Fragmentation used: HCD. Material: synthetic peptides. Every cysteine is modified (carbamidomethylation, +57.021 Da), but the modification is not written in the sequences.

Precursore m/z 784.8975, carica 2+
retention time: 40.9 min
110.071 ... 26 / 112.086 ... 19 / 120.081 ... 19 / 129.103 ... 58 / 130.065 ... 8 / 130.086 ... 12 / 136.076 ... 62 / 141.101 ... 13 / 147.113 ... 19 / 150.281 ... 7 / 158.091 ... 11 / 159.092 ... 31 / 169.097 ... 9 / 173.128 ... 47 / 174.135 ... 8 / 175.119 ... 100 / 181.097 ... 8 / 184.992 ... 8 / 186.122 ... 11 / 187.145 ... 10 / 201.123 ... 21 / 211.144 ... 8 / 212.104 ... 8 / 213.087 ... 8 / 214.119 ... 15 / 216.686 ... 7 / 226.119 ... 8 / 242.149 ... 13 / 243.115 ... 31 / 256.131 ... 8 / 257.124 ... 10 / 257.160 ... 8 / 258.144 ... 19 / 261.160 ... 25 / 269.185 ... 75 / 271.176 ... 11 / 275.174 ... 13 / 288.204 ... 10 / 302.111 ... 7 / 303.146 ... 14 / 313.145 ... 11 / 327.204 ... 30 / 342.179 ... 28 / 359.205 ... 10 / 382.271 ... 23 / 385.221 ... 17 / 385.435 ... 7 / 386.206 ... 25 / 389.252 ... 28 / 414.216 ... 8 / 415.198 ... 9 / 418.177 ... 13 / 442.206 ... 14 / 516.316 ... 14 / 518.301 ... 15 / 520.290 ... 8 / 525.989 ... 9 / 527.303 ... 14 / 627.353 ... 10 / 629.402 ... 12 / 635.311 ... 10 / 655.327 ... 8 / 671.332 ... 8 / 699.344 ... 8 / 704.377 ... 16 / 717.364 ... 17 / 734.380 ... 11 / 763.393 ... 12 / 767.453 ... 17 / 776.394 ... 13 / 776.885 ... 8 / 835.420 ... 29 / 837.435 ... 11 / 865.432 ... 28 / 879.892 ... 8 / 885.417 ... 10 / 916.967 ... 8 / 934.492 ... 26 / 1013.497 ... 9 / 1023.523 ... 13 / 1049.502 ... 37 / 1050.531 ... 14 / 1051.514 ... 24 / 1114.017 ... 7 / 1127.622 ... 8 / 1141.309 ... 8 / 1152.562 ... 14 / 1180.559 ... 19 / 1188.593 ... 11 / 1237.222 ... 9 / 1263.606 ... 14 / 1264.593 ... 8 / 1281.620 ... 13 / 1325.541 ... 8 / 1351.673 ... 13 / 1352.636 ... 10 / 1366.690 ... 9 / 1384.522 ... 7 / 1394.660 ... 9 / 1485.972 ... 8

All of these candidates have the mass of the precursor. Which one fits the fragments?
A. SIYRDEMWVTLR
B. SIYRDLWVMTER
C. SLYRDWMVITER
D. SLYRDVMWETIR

D
Count the b and y ions that match: 10 for A, 7 for B, 9 for C and 16 for D.

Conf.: firm
Annotated peaks: 175.12 y1; 288.20 y2; 389.25 y3; 518.30 y4; 704.38 y5; 835.42 y6; 934.49 y7; 1049.50 y8; 201.12 b2; 520.29 b4; 635.31 b5; 734.38 b6; 865.43 b7; 1051.51 b8; 1180.56 b9; 1394.66 b11; 158.09 y1-NH3; 271.18 y2-NH3; 1188.59 y9-NH3; 1351.67 y10-NH3; 717.36 b6-NH3; 1263.61 b10-H2O; 173.13 a2; 837.44 a7; 1152.56 a9; 1366.69 a11; 776.39 precursor-NH3++; 112.09 imm. R-NH3; 136.08 imm. Y; 159.09 imm. W